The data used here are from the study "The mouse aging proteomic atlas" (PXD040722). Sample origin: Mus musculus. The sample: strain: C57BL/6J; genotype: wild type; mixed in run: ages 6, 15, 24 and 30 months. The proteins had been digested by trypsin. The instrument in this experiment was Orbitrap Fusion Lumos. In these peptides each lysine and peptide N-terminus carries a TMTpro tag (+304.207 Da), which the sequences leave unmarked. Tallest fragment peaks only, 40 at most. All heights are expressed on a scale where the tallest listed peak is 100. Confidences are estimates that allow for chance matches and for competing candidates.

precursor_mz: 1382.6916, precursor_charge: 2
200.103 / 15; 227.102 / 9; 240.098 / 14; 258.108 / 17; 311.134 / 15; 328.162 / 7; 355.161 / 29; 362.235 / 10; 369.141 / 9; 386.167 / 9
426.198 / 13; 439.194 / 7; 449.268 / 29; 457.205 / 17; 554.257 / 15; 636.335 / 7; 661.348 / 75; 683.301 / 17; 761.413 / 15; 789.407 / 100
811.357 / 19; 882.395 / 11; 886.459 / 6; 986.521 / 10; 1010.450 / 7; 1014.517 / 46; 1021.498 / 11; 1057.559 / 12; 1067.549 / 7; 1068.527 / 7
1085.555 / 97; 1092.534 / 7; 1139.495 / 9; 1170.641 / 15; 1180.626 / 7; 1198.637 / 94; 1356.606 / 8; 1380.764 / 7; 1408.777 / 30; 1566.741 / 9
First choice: GSPDQPQALPLPEQAQEQAQEQA
Confidence: 90%
Modifications: only the fixed ones; Chemical formula: C111[13C]7H187N31[15N]2O43; Precursor mass error: +1.8 ppm; Explained intensity: 88%; Backbone bonds with an ion: 9 of 22; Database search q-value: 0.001; Source protein: Apolipoprotein A-IV (Apoa4, P06728); Protein's organism: Mus musculus; Observed mass: 2763.369 Da; Cleavage: one end was not made by the enzyme
Peak annotations: 200.103 -> y2-H2O+; 227.102 -> internal PE; 240.098 -> internal EQ-H2O; 258.108 -> internal EQ; 328.162 -> internal QAQ; 355.161 -> internal PEQ; 362.235 -> b1+; 386.167 -> internal QEQ; 426.198 -> internal PEQA; 449.268 -> b2+; 457.205 -> y4-H2O+; 554.257 -> internal PEQAQ; 636.335 -> internal PLPEQA; 661.348 -> b4+; 683.301 -> internal PEQAQE; 761.413 -> a5+; 789.407 -> b5+; 886.459 -> b6+; 986.521 -> a7+; 1014.517 -> b7+; 1057.559 -> a8+; 1067.549 -> b8-H2O+; 1068.527 -> b8-NH3+; 1085.555 -> b8+; 1170.641 -> a9+; 1180.626 -> b9-H2O+; 1198.637 -> b9+; 1356.606 -> y12+; 1408.777 -> b11+; 1566.741 -> y14+